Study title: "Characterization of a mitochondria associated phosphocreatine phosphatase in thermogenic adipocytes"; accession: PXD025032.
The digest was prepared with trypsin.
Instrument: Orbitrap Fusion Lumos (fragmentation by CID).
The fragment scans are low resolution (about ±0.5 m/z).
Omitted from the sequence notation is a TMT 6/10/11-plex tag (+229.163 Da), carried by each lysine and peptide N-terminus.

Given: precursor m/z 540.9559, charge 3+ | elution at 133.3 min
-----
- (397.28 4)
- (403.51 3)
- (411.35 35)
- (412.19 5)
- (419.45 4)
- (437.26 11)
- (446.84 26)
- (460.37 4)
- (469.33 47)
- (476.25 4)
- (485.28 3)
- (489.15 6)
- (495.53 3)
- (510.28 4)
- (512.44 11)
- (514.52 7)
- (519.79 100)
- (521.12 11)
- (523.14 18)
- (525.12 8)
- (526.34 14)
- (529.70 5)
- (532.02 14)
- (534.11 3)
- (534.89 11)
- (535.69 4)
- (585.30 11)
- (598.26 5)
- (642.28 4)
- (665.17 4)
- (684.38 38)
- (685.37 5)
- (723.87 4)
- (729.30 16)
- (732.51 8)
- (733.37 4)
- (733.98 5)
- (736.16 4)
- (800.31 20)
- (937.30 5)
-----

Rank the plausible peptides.
LGNAVHAMIM[+15.9949]YR
Est. probability: 0.99

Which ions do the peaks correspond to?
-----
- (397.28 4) n/a
- (403.51 3) n/a
- (411.35 35) b6++
- (412.19 5) n/a
- (419.45 4) n/a
- (437.26 11) n/a
- (446.84 26) b7++
- (460.37 4) n/a
- (469.33 47) y7++
- (476.25 4) n/a
- (485.28 3) y3
- (489.15 6) n/a
- (495.53 3) n/a
- (510.28 4) n/a
- (512.44 11) b8++
- (514.52 7) n/a
- (519.79 100) n/a
- (521.12 11) n/a
- (523.14 18) n/a
- (525.12 8) n/a
- (526.34 14) n/a
- (529.70 5) n/a
- (532.02 14) n/a
- (534.11 3) n/a
- (534.89 11) precursor-H2O+++
- (535.69 4) n/a
- (585.30 11) b4
- (598.26 5) y4
- (642.28 4) b10++
- (665.17 4) n/a
- (684.38 38) b5
- (685.37 5) b5 M+1
- (723.87 4) b11++
- (729.30 16) y5
- (732.51 8) n/a
- (733.37 4) n/a
- (733.98 5) n/a
- (736.16 4) n/a
- (800.31 20) y6
- (937.30 5) n/a
-----